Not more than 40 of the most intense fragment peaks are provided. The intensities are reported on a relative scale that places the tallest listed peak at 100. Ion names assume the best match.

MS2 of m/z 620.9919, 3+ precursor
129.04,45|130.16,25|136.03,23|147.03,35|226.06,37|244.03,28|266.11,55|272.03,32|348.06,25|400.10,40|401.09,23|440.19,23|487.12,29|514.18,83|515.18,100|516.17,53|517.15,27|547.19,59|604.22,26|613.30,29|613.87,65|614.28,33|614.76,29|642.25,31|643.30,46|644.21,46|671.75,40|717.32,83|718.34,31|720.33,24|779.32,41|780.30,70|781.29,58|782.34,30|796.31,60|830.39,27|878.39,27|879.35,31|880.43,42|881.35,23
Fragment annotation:
147.03  y1
604.22  y5
717.32  y6
830.39  y7
348.06  b3
129.04  y1-H2O
718.34  y6 iso1
Ranking: {"M(ox)EASLEEPQILITDKK": "90%"}
Error: -0.6 ppm; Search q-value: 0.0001; Protein match: Chaperonin GroEL 2 (groEL2, Q10WQ4); Organism: Trichodesmium erythraeum; Order not shown by the fragments: M1-A3, S4-Q9, I12-K15

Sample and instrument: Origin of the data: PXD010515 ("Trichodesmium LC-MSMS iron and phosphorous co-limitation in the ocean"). The analysed material came from Trichodesmium erythraeum IMS101. Sample details: strain: IMS101. Digestion protease: trypsin. For these measurements the instrument was Orbitrap Fusion. Fragment masses are of low resolution, good to about 0.5 m/z.